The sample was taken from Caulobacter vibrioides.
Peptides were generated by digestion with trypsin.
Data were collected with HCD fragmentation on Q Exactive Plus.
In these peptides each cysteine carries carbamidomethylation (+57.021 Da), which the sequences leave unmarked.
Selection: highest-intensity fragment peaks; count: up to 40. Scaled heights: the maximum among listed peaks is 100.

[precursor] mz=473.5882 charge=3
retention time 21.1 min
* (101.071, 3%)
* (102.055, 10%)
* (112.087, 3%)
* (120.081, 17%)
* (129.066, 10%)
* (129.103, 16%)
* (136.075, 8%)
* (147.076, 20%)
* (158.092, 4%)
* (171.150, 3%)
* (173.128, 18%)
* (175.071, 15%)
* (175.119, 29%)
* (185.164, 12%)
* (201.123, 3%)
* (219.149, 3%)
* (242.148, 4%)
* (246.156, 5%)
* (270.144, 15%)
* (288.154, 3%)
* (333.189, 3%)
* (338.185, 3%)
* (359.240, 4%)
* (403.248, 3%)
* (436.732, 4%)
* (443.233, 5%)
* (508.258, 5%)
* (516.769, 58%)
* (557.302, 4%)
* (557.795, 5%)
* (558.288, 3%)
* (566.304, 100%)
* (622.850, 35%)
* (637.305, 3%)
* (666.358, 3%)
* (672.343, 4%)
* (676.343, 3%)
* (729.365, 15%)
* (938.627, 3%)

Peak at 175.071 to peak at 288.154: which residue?
With a residue mass of 113.084, leucine or isoleucine (L/I) matches the gap of 113.083.

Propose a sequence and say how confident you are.
SSIVFRGPNGAASR
Confidence: 99%

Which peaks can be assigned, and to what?
ion	m/z
internal-GA-CO	101.071
immonium R-NH3	112.087
immonium F	120.081
internal-GA	129.066
a2	147.076
y1-NH3	158.092
internal-SI-CO	173.128
b2	175.071
y1	175.119
internal-SI	201.123
b3-H2O	270.144
b3	288.154
y3	333.189
y9^2+	443.233
y10-NH3^2+	508.258
y10^2+	516.769
y11-H2O^2+	557.302
y11-NH3^2+	557.795
y11^2+	566.304
y12^2+	622.850
y13^2+	666.358
y7	672.343
y8	729.365

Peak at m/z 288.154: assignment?
The annotation at m/z 288.154 is b3, which stands for the first 3 residues (SSI), charge 1+.

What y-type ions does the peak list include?
y1, y3, y7, y8, y9, y10, y11, y12 and y13.

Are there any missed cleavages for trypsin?
1 in total, after R6.

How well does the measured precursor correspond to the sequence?
Calc. m/z 473.5881, error +0.1 ppm.